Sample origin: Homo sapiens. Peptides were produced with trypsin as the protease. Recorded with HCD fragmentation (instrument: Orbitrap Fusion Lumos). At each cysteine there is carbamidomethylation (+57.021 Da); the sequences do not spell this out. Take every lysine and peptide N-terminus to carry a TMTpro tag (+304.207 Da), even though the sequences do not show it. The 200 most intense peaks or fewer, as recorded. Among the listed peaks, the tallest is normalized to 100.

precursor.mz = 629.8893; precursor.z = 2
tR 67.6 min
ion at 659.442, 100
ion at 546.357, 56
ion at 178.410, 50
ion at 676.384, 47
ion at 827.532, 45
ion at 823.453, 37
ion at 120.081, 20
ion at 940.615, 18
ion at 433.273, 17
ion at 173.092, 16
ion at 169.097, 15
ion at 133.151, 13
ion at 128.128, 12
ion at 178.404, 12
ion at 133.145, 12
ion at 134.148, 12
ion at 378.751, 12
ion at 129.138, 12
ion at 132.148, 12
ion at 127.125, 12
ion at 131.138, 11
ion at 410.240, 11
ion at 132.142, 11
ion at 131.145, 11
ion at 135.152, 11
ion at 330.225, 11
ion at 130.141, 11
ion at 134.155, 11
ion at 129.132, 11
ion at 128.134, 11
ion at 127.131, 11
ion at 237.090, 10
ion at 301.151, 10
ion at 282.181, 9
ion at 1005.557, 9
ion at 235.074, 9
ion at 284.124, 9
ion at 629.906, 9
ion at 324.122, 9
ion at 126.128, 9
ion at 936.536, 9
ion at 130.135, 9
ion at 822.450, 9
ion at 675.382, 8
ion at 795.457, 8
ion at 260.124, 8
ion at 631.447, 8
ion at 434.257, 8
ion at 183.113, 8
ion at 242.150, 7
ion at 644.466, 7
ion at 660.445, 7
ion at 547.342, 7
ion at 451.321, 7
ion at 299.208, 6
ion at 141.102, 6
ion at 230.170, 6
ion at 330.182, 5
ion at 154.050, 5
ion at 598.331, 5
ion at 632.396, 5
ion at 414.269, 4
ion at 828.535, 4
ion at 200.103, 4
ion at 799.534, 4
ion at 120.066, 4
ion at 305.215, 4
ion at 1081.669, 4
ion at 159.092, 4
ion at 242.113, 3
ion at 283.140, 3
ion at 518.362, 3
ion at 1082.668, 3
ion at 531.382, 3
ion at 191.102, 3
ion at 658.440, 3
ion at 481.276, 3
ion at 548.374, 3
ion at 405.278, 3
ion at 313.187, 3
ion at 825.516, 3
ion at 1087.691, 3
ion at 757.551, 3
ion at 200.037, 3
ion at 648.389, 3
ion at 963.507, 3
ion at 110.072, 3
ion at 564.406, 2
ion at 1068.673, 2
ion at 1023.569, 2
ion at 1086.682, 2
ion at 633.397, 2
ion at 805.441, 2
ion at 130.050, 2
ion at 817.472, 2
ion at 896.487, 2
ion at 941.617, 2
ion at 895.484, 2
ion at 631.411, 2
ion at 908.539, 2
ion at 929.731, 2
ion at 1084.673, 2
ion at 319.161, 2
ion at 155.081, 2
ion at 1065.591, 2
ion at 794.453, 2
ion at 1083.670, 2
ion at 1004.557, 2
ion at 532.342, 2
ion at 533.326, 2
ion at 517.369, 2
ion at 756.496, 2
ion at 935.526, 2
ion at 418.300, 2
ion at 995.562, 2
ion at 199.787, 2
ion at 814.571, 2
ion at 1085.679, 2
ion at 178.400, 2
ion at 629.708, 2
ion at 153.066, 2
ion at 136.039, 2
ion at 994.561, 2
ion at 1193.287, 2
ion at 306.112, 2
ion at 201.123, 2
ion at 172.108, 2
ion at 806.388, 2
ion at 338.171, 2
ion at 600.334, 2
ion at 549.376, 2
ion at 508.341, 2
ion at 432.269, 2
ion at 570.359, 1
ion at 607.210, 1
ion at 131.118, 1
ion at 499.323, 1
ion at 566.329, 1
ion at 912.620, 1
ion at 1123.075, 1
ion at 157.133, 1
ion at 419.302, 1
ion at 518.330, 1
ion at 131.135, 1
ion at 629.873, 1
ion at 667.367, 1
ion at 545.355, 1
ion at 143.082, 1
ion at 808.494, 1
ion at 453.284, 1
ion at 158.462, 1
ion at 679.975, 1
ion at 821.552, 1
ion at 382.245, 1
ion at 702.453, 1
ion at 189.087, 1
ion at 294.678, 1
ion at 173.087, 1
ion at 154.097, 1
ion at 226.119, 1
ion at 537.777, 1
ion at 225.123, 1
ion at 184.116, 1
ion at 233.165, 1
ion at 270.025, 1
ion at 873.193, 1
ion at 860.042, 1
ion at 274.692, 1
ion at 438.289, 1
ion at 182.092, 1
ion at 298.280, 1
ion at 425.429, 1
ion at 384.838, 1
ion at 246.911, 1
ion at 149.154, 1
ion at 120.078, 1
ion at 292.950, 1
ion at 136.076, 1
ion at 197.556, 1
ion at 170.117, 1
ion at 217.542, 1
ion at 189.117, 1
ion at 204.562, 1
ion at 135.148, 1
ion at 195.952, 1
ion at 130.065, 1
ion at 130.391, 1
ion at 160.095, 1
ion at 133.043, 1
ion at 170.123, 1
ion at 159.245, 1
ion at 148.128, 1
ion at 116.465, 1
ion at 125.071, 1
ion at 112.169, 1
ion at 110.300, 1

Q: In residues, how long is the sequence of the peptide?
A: It contains 9 residues.

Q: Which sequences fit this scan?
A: QLLPALQAT
Posterior probability: 0.99

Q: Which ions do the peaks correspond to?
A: y1 at 120.066 | reporter ion at 126.128 | reporter ion at 127.125 | reporter ion at 127.131 | reporter ion at 128.128 | reporter ion at 128.134 | reporter ion at 129.132 | reporter ion at 129.138 | reporter ion at 130.135 | reporter ion at 130.141 | reporter ion at 131.135 | reporter ion at 131.138 | reporter ion at 131.145 | reporter ion at 132.142 | reporter ion at 132.148 | reporter ion at 133.145 | reporter ion at 133.151 | reporter ion at 134.148 | reporter ion at 134.155 | reporter ion at 135.148 | reporter ion at 135.152 | y2-H2O at 173.092 | y2 at 191.102 | int LPA at 282.181 | y3-H2O at 301.151 | intact tag at 305.215 | int ALQ at 313.187 | y3 at 319.161 | a1 at 405.278 | int PALQ at 410.240 | b1 at 433.273 | int PALQA at 481.276 | a2 at 518.362 | b2 at 546.357 | y6 at 600.334 | b3 at 659.442 | b3 13C at 660.445 | b4 at 756.496 | a5 at 799.534 | y8-H2O at 808.494 | b5 at 827.532 | b5 13C at 828.535 | a6 at 912.620 | b6 at 940.615 | b6 13C at 941.617 | b7 at 1068.673

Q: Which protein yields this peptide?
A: WW domain-containing adapter protein with coiled-coil (WAC, Q9BTA9), residues 365 to 373.

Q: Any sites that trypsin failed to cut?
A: None.